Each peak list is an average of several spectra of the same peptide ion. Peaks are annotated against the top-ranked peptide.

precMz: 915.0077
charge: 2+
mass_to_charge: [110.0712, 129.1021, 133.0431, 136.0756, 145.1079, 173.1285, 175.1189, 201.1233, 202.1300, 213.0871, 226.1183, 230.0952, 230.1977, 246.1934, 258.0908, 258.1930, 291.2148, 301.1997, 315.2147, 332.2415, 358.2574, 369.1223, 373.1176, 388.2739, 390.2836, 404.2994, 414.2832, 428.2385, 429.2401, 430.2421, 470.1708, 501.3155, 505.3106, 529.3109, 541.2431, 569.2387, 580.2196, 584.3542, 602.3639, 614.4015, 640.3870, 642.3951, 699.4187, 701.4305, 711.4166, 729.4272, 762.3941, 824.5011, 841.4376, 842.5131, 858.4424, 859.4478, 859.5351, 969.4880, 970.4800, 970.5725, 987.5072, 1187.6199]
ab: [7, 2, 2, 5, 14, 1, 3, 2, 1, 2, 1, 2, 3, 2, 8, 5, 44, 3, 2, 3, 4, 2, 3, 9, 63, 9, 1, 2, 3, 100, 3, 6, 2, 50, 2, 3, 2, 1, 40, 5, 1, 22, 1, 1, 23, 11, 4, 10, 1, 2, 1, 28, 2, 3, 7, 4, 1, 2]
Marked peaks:
m/z 133.0431: immonium C(cam)
m/z 145.1079: intact tag
m/z 173.1285: int IS-28
m/z 201.1233: int IS
m/z 213.0871: int PD
m/z 226.1183: int QP
m/z 230.0952: int PC(+57.02)-28
m/z 230.1977: a1
m/z 258.0908: int PC(+57.02)
m/z 258.1930: b1
m/z 291.2148: y1
m/z 315.2147: b2
m/z 373.1176: int C(+57.02)PD
m/z 390.2836: y2
m/z 430.2421: b3
m/z 470.1708: int PC(+57.02)PD
m/z 501.3155: a4
m/z 505.3106: y3
m/z 529.3109: b4
m/z 569.2387: int PC(+57.02)PDV
m/z 584.3542: y4-18
m/z 602.3639: y4
m/z 614.4015: a5
m/z 642.3951: b5
m/z 701.4305: a6
m/z 711.4166: b6-18
m/z 729.4272: b6
m/z 762.3941: y5
m/z 824.5011: b7-18
m/z 841.4376: y6-18
m/z 842.5131: b7
m/z 859.4478: y6
m/z 969.4880: y7-18
m/z 970.4800: y7-17
m/z 970.5725: b8
m/z 987.5072: y7
m/z 1187.6199: y9
Top hit: (+144.10)-LGDVISIQPC(+57.02)PDVK(+144.10) - confident
Mods: an iTRAQ 4-plex tag on the N-terminus, carbamidomethylation on C10 and an iTRAQ 4-plex tag on K14
Chemical formula: C75[13C]6H137N19[15N]2O24S
Monoisotopic mass: 1828.0008 Da

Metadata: The sample is from Plasmodium falciparum. Fragmentation method: HCD.